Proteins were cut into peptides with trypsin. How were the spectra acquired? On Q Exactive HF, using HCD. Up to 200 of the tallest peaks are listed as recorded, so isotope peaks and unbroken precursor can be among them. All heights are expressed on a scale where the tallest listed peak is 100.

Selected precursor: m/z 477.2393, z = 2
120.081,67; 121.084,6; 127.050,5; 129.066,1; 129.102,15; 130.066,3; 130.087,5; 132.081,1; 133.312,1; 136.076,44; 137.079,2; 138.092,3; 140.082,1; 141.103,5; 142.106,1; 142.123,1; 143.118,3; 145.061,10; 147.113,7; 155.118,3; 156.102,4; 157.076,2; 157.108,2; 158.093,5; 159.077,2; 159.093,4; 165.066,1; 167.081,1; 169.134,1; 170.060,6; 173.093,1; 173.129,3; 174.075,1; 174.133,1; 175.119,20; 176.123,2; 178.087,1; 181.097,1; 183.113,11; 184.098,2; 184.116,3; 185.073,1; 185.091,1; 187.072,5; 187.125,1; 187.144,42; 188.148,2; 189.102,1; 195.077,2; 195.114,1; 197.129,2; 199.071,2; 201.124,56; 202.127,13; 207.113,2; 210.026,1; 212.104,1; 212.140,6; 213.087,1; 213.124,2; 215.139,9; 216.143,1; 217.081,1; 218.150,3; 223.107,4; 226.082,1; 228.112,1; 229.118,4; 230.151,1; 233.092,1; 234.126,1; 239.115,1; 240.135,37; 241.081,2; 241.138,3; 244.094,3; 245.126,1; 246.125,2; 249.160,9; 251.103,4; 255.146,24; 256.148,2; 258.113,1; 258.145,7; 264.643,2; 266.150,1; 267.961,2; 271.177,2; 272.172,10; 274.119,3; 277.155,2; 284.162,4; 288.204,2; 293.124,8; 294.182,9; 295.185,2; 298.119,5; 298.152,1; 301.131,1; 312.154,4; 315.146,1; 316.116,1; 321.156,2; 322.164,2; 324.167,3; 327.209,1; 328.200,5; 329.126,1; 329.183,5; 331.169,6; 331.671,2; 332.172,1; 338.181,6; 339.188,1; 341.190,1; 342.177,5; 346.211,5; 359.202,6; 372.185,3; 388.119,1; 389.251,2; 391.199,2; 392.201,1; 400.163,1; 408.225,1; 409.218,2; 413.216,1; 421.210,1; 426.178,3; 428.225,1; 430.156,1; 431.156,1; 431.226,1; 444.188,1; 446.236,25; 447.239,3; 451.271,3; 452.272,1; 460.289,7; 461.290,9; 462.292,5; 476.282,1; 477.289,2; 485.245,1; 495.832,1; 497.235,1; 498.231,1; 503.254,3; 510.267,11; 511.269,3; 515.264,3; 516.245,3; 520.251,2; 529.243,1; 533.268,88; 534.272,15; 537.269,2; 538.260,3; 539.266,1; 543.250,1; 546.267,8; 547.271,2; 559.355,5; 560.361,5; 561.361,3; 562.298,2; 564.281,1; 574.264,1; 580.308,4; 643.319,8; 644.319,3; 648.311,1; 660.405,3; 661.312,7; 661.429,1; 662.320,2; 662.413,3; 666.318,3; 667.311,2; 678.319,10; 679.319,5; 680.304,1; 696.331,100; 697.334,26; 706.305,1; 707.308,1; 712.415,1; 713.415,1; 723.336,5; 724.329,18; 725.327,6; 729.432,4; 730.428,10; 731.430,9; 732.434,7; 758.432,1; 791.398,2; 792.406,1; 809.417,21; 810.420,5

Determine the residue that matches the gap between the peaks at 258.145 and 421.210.
Observed difference: 163.065. Matching residue: tyrosine (Y). Residue mass: 163.063.

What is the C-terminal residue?
Arginine, written R.

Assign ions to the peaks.
y1 at 175.119, y2 at 272.172, y3 at 359.202, y4 at 446.236, y5 at 533.268, y6 at 696.331, y7 at 809.417, b1 at 145.061, b2 at 258.145, b3 at 421.210, y1-H2O at 157.108, y1-NH3 at 158.093, y2-NH3 at 255.146, y3-H2O at 341.190, y3-NH3 at 342.177, y4-H2O at 428.225, y5-NH3 at 516.245, y6-H2O at 678.319, y7-H2O at 791.398, b2-H2O at 240.135, a2 at 230.151, SP-H2O internal at 167.081, SP internal at 185.091, YS-CO internal at 223.107, YS-H2O internal at 233.092, LY-CO internal at 249.160, YS internal at 251.103, LY internal at 277.155, Imm-Y at 136.076, Imm-Y iso1 at 137.079, y1 iso1 at 176.123, b2-H2O iso1 at 241.138, y2-NH3 iso1 at 256.148, y4 iso1 at 447.239, y5 iso1 at 534.272, y6-H2O iso1 at 679.319, y6 iso1 at 697.334, y7-H2O iso1 at 792.406, y7 iso1 at 810.420

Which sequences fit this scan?
(carb)-TLYSSSPR
Conf.: very likely, 90%

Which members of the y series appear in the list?
y1, y2, y3, y4, y5, y6 and y7.

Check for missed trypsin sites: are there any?
Zero.

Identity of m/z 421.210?
At m/z 421.210: b3, corresponding to the first 3 residues (TLY), charge 1+.